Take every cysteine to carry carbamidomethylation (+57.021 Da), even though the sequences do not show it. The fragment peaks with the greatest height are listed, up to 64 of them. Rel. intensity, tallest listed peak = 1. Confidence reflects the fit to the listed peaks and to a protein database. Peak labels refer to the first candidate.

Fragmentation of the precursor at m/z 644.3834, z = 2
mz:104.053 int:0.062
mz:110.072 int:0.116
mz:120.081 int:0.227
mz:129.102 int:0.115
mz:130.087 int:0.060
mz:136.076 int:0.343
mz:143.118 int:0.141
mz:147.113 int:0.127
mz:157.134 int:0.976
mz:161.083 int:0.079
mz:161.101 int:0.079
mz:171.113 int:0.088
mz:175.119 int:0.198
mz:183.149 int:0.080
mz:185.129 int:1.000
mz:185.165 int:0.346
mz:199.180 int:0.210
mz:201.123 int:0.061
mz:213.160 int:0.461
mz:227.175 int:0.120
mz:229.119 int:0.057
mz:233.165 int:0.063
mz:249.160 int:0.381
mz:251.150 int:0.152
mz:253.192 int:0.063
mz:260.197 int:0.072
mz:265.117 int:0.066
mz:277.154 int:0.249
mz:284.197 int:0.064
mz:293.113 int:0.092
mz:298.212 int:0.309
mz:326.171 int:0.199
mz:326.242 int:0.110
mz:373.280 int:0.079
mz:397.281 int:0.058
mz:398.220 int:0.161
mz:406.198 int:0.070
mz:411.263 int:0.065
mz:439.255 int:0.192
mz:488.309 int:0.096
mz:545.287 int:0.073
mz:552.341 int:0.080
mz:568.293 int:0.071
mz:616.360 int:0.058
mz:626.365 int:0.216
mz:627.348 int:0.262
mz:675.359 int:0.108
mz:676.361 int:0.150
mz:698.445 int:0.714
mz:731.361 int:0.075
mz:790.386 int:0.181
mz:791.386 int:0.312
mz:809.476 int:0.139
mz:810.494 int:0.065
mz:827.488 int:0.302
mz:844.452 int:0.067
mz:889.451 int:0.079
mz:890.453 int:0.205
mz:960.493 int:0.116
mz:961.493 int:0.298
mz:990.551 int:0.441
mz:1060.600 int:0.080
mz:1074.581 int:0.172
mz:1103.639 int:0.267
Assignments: y1-18 (129.102); y1-17 (130.087); Y immonium (136.076); y1 (147.113); a2 (157.134); b2 (185.129); int(IL-28) (199.180); int(ID-28) (201.123); int(IL) (227.175); int(ID) (229.119); int(LY-28) (249.160); y2 (260.197); int(YE-28) (265.117); int(LY) (277.154); int(YE) (293.113); b3 (298.212); int(PID) (326.171); y3 (373.280); int(LYE) (406.198); int(PIDI) (439.255); y4 (488.309); int(PIDII) (552.341); y6 (698.445); y7-18 (809.476); y7 (827.488); y8 (990.551); y9 (1103.639)
Putative peptide: AILYEPIDIIK, 0.99
Modified residues: none | Mass error: +2.8 ppm | Backbone bonds with an ion: 8 of 10 | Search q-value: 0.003 | Source protein: Succinate--CoA ligase [ADP-forming] subunit beta, mitochondrial (PSYICH_LOCUS8601, A0A9P0CZ46) | Protein positions: 186-196 | Precursor neutral mass: 1286.752 Da | Peptide ends: one end was not made by the enzyme | Order not fixed by the main ion series: A1-I2, P6-I7

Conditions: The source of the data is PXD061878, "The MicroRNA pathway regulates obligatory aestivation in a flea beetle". Taxon: Psylliodes chrysocephalus. The protease here was trypsin. Mass spectrometer Q Exactive, fragmentation HCD.